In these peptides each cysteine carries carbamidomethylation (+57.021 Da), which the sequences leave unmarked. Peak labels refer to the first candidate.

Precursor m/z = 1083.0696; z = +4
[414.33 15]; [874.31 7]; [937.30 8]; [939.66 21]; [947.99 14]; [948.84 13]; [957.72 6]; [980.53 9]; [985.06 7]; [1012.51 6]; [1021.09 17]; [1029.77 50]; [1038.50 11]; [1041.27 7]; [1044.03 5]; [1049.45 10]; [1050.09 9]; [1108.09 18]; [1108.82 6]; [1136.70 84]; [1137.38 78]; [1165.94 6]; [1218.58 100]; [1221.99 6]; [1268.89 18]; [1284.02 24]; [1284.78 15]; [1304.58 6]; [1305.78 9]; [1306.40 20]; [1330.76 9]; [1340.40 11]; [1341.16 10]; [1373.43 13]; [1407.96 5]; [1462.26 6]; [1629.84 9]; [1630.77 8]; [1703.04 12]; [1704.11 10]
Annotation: 414.33 -> y4, 1629.84 -> y15, 1136.70 -> y21²⁺, 1218.58 -> y22²⁺, 1284.02 -> y23²⁺, 1340.40 -> y24²⁺, 1407.96 -> b13, 947.99 -> b17²⁺, 1029.77 -> b18²⁺, 1306.40 -> b35³⁺, 1038.50 -> a10, 1630.77 -> y15 iso1
Peptide: SAIRDNNPVVVLENELMYGVPFELPSEAQSKDFLIPIGK
Assignment confidence: good, 90%
Modifications: none; Calculated monoisotopic mass: 4328.2403 Da; Matched intensity: 50%; Backbone bonds with an ion: 7 of 38; Organism: Bos taurus; Precursor neutral mass: 4328.249 Da

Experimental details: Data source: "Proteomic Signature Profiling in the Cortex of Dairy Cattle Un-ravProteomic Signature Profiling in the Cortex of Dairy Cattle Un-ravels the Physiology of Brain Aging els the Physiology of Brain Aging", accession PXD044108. Taxonomy: Bos taurus. Sample conditions: material: brain cortex; health: healthy; treatment: adult (7-12 years). Proteolytic enzyme: trypsin. Fragmentation: CID; instrument: LTQ Orbitrap. Fragment tolerance: 0.5 m/z.